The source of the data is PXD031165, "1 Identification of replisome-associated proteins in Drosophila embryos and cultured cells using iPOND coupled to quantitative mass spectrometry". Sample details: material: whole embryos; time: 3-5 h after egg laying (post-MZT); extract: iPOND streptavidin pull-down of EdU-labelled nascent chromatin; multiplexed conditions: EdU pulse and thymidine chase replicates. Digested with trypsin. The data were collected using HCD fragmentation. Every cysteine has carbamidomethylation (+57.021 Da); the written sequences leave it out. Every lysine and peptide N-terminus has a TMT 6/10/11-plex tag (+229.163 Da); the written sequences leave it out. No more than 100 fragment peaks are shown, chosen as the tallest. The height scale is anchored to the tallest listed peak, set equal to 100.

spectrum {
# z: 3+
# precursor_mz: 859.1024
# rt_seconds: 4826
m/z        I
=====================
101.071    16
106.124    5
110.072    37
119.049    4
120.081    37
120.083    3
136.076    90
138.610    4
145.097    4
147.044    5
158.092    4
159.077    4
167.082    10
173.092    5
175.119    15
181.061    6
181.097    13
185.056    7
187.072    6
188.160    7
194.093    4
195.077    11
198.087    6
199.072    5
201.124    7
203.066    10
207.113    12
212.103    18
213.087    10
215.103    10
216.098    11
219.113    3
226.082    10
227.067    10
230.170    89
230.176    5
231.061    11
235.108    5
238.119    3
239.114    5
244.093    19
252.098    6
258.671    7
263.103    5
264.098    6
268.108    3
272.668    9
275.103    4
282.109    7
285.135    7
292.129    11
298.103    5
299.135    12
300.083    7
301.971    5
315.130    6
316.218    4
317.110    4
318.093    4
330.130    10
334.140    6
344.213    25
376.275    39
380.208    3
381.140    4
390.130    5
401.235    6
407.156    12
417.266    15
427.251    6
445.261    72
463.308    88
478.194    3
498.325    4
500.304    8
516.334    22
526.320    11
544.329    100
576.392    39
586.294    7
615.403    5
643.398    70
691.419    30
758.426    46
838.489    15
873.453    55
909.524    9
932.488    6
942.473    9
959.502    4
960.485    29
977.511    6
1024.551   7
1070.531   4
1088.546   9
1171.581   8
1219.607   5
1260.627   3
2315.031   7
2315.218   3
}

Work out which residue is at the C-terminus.
The residue is lysine (K).

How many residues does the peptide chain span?
Its length is 19 residues.

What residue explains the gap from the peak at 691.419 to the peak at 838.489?
Gap: 147.070 | Match: phenylalanine (F) | Residue mass: 147.068

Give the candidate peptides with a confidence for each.
#1 NTVVDDSQTAYQDAFDISK	firm, 99%

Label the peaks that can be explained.
544.329 b3; 136.076 immonium Y; 230.170 whole tag; 463.308 y2; 445.261 b2; 643.398 b4; 873.453 b6; 758.426 b5; 576.392 y3; 376.275 y1; 120.081 immonium F; 691.419 y4; 960.485 b7; 344.213 b1; 516.334 a3; 244.093 internal QD; 101.071 immonium Q; 838.489 y5; 417.266 a2; 407.156 internal YQD; 207.113 internal AY-CO; 292.129 internal YQ; 526.320 b3-H2O; 231.061 internal DD; 216.098 internal SQ; 215.103 internal VD; 203.066 internal DS; 330.130 internal VDD; 942.473 b7-H2O; 909.524 y6; 1088.546 b8; 1171.581 b9-H2O; 300.083 internal DDS-H2O; 201.124 internal TV; 1024.551 y7; 185.056 internal DS-H2O; 334.140 internal DAF; 198.087 internal SQ-H2O; 932.488 a7; 187.072 internal DA; 427.251 b2-H2O; 315.130 internal QDA; 263.103 internal FD; 615.403 a4; 173.092 internal TA; 235.108 internal AY; 316.218 a1; 318.093 internal DDS; 159.077 internal DA-CO; 1070.531 b8-H2O; 145.097 internal TA-CO; 219.113 internal AF; 478.194 internal AYQD; 1260.627 b10

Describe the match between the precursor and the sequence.
The mass error is -0.1 ppm, as the calculated m/z is 859.1025.

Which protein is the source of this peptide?
14-3-3 protein zeta (14-3-3zeta, P29310), residues 142 to 160.

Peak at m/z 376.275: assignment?
You are looking at y1 at m/z 376.275, which corresponds to the last residue (K), charge 1+.

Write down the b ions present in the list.
b1, b2, b3, b4, b5, b6, b7, b8 and b10.